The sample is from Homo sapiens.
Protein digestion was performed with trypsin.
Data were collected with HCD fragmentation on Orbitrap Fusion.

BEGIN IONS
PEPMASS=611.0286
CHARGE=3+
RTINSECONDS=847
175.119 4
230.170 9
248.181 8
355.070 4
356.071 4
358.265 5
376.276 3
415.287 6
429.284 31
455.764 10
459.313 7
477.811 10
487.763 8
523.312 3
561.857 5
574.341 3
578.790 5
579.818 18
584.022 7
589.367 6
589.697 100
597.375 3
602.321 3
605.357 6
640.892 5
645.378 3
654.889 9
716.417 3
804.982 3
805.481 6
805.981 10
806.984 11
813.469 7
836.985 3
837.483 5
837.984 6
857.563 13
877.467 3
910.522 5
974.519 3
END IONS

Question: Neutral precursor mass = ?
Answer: 1830.064 Da, obtained as 3 × (m/z − 1.00728).

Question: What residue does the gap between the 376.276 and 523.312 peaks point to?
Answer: gap=147.036; residue=methionine (M) with oxidation; residue mass=147.035

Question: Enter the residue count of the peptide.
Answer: The peptide has 11 residues.

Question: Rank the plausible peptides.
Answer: [+229.1629]-GK[+229.1629]VNPPAADM[+15.9949]K[+229.1629]
How sure: very high
Alternatives: none close

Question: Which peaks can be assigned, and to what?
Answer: prec-CH4SO 3+ = 589.697, b4 2+ = 429.284, b4 = 857.563, b5 2+ = 477.811, y7-CH4SO 2+ = 455.764, b9 2+ = 654.889, cleaved tag = 230.170, y7 2+ = 487.763, y2-CH4SO = 459.313, y6-CH4SO = 813.469, prec-NH3 3+ = 605.357, y7-CH4SO = 910.522, b7 2+ = 561.857, y1-H2O = 358.265, y6 = 877.467, y2 = 523.312, b8 2+ = 597.375, y4-CH4SO = 645.378, y1 = 376.276, y7 = 974.519, y3-CH4SO = 574.341, y5-CH4SO = 716.417

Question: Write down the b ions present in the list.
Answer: b4, b5, b7, b8 and b9.

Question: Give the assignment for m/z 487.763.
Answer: mz=487.763; ion=y7 2+; description=the last 7 residues (PPAADMK), charge 2+

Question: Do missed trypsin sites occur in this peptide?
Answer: 1 found, after K2.